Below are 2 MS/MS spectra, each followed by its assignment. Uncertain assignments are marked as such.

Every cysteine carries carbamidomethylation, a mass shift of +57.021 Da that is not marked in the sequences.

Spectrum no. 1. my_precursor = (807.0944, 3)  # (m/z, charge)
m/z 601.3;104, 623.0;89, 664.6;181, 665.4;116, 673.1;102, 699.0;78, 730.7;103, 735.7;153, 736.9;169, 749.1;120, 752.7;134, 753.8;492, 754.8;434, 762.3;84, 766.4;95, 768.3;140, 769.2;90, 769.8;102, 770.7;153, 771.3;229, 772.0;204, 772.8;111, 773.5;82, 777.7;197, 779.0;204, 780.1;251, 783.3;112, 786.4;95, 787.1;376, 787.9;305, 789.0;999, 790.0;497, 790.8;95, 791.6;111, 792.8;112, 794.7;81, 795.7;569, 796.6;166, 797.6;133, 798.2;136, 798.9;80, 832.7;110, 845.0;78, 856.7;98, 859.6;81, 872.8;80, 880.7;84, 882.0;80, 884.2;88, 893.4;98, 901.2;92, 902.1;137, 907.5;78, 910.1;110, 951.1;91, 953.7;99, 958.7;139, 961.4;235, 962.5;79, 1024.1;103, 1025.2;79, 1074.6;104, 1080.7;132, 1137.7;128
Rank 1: LSAMM(+15.99)GAVADKKGLGEVAGTIAGQK [0.15] or LSAM(+15.99)MGAVADKKGLGEVAGTIAGQK [0.15]
Localization is not certain.
Labelled peaks for the leading candidate:
ion	m/z
y16 2+	786.4
b19 2+	902.1
y22 2+ or b11-NH3	1074.6

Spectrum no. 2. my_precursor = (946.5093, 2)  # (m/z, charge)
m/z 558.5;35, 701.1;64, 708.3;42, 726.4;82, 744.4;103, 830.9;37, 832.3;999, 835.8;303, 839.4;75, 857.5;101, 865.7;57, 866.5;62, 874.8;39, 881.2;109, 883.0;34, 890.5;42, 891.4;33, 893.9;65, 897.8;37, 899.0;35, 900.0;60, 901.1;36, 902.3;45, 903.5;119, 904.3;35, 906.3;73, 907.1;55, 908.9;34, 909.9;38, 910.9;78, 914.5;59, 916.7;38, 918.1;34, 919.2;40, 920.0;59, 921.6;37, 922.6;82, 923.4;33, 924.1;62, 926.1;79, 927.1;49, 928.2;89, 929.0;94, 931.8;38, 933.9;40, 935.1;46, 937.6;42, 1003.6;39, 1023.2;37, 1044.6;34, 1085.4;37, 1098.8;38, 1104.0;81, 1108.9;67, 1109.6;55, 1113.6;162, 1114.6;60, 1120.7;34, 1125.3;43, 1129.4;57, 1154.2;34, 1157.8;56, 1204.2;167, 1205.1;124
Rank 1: unidentified

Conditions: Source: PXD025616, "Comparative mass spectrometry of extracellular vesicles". The study covers Homo sapiens and Mus musculus. The study profiles proteins on extracellular vesicles from highly and poorly metastatic breast cancer cell lines, human and mouse, to find metastasis-related EV cargo such as integrins. It also pulls down integrin alpha-v (ITGAV) and associated proteins from human breast cancer cell lysates to find proteins that may shuttle integrins into EVs. ITGAV immunoprecipitation with biotinylated antibody and streptavidin magnetic beads; SDS-PAGE in-gel trypsin digestion; nanoLC C18 120 min gradient; Orbitrap Fusion positive-mode DDA, FT MS1 and ion-trap CID MS2. Experimental condition: treatment: ITGAV immunoprecipitation; extract: anti-ITGAV pull-down with streptavidin magnetic beads. For digestion, trypsin was used. Acquisition: CID on Orbitrap Fusion Lumos. Low-resolution MS/MS; allow 0.5 m/z on fragment masses.